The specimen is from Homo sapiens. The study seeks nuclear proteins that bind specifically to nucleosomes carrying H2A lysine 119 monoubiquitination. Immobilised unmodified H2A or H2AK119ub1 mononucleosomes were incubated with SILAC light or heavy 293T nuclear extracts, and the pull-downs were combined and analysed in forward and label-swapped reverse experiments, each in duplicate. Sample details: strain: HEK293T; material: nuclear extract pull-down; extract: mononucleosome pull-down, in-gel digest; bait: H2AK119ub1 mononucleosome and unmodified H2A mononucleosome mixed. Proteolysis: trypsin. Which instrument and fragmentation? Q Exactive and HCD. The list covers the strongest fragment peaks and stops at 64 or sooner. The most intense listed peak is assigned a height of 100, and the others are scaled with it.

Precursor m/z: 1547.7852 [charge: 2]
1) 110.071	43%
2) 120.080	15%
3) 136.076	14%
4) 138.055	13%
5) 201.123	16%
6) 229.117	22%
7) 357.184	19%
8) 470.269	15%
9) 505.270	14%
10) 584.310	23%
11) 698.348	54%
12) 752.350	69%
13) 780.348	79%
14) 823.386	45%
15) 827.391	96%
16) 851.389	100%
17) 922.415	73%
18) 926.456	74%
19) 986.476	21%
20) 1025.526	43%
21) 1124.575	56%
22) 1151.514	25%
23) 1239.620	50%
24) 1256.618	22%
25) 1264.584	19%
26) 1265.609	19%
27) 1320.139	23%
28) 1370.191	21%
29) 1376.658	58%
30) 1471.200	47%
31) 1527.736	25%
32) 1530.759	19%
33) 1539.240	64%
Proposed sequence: DLIDEGHAATQLVNQLHDVVVENNLSDK(+8)
ID confidence: 90%
Could also be: none close
Molecular formula: C125[13C]6H212N36[15N]2O48
Monoisotopic mass: 3093.5458 Da
Explained intensity: 81%
Bond coverage: 16 of 27
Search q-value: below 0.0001
Protein's organism: Homo sapiens
Peak labels:
1) 110.071	43% immonium H
2) 120.080	15% ?
3) 136.076	14% ?
4) 138.055	13% ?
5) 201.123	16% a2
6) 229.117	22% b2
7) 357.184	19% y3
8) 470.269	15% y4
9) 505.270	14% ?
10) 584.310	23% y5
11) 698.348	54% y6
12) 752.350	69% a7
13) 780.348	79% b7
14) 823.386	45% a8
15) 827.391	96% y7
16) 851.389	100% b8
17) 922.415	73% b9
18) 926.456	74% y8
19) 986.476	21% ?
20) 1025.526	43% y9
21) 1124.575	56% y10
22) 1151.514	25% b11
23) 1239.620	50% y11
24) 1256.618	22% ?
25) 1264.584	19% b12
26) 1265.609	19% ?
27) 1320.139	23% ?
28) 1370.191	21% ?
29) 1376.658	58% y12
30) 1471.200	47% ?
31) 1527.736	25% ?
32) 1530.759	19% ?
33) 1539.240	64% prec-NH3++